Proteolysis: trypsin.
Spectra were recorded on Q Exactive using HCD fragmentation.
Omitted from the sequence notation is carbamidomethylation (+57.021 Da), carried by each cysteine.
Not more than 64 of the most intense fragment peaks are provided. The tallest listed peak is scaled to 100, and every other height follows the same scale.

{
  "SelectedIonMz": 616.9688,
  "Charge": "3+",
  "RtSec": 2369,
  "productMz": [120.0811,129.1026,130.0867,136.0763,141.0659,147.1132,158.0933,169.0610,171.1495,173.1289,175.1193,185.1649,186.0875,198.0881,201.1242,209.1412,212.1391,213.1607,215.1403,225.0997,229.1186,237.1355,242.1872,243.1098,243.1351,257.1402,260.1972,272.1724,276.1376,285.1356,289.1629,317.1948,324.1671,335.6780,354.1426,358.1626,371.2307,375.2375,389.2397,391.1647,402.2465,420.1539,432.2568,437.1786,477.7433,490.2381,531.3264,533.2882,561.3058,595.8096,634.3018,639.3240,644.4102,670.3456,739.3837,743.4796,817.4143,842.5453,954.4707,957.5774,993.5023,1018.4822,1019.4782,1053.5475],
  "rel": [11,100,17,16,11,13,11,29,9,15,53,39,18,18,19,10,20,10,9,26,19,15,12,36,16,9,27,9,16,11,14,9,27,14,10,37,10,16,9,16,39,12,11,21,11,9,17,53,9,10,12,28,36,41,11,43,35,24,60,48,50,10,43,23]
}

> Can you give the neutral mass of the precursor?
Subtract 1.00728 from the m/z and multiply the result by 3: 1847.885 Da.

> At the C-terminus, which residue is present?
The residue is arginine (R).

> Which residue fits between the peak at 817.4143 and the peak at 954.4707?
The gap is 137.0564, which matches histidine (H), residue mass 137.0589.

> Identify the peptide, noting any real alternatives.
EGGQTVSHVHFHMLGGR (confidence 0.99)

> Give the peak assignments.
Imm-F at 120.0811, y1-NH3 at 158.0933, b2-H2O at 169.0610, y1 at 175.1193, GGQ internal at 243.1098, y3 at 289.1629, VSH internal at 324.1671, y6²⁺ at 335.6780, b4-H2O at 354.1426, y4 at 402.2465, y8²⁺ at 477.7433, y5 at 533.2882, y10²⁺ at 595.8096, y11²⁺ at 639.3240, y6 at 670.3456, y13²⁺ at 739.3837, y7 at 817.4143, y8 at 954.4707, y9 at 1053.5475

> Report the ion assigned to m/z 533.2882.
At m/z 533.2882: y5, corresponding to the last 5 residues (MLGGR), charge 1+.

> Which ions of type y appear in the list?
y1, y3, y4, y5, y6, y7, y8, y9, y10, y11 and y13.

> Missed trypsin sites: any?
No missed cleavages.